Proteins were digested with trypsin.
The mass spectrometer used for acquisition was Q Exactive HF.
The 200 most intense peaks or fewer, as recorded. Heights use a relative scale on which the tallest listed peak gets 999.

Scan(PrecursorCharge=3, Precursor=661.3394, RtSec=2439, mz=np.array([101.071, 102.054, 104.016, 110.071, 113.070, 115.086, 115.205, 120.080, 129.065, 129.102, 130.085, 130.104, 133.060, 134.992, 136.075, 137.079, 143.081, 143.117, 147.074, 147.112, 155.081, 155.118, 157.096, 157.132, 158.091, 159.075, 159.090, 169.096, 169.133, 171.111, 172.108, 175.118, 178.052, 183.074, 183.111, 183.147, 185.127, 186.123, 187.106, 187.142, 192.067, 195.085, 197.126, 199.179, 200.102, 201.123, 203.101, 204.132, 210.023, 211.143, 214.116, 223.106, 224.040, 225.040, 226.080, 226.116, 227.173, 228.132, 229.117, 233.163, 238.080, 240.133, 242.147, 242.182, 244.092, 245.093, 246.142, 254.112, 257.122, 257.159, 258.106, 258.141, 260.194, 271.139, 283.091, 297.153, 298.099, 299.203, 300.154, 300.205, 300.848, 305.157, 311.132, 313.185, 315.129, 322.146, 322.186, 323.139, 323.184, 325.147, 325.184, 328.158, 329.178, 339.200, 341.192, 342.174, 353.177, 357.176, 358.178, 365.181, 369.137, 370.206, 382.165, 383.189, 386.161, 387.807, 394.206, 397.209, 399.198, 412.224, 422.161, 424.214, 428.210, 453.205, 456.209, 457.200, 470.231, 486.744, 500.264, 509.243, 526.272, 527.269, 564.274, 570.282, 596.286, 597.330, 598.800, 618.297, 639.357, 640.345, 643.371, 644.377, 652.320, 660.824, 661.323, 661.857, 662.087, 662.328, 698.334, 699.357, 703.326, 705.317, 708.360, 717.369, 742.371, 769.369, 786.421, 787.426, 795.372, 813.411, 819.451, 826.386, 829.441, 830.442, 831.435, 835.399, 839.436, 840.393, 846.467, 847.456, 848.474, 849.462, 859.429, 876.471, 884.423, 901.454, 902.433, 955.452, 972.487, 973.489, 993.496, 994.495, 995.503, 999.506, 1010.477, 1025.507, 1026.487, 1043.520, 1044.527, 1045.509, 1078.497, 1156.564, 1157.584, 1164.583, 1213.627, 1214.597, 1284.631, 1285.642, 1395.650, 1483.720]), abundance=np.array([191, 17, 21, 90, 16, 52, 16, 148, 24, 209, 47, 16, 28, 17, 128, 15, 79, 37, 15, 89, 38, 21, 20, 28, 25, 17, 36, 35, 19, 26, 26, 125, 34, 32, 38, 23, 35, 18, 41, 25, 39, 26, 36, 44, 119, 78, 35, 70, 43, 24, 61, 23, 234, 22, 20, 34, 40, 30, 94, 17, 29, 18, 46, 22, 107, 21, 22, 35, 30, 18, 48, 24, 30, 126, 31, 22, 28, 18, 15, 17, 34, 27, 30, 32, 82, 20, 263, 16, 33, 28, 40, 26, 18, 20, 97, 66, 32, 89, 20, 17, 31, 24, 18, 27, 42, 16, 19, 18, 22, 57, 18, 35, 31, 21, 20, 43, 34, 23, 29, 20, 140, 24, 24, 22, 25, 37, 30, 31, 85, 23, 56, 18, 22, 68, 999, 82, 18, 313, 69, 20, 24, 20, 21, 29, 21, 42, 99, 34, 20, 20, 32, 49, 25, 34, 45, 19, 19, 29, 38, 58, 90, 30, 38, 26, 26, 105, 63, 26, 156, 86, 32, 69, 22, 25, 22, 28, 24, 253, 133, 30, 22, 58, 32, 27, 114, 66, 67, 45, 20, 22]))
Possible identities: {"IDQAAAQAGIAADFINAHGK": 0.99}
Molecular formula: C86H136N26O28
Monoisotopic mass: 1981.0017 Da
Mass error: -2.7 ppm
Share of listed intensity explained: 36%
Measured neutral mass: 1980.996 Da
Order taken from the database: I1-D2, G9-I10
Peak labels: 1043.520 y10 | 129.102 y1-18 | 101.071 imm. Q | 972.487 y9 | 120.080 imm. F | 526.272 y5 | 1044.527 y10 iso1 | 271.139 QAA internal | 1213.627 y12 | 901.454 y8 | 786.421 y7 | 341.192 y3 | 229.117 b2 | 110.071 imm. H | 357.176 b3 | 147.112 y1 | 973.489 y9 iso1 | 639.357 y6 | 315.129 DQA internal | 201.123 a2 | 204.132 y2 | 698.334 b7 | 342.174 QAAA internal | 214.116 AAA internal | 412.224 y4 | 258.106 AAD internal | 130.085 y1-17 | 242.147 AGI internal | 769.369 b8 | 187.106 y2-17 | 787.426 y7 iso1 | 313.185 AGIA internal | 993.496 b11-17 | 428.210 b4 | 598.800 y12-17^2+ | 257.122 QAG internal | 1025.507 y10-18 | 328.158 AQAG internal | 955.452 y9-17 | 884.423 y8-17 | 1026.487 y10-17 | 370.206 QAGI internal | 486.744 y9^2+ | 570.282 b6 | 742.371 y15^2+ | 813.411 y17^2+ | 509.243 y5-17 | 358.178 b3 iso1 | 186.123 y2-18 | 329.178 a3 | 130.104 y1-18 iso1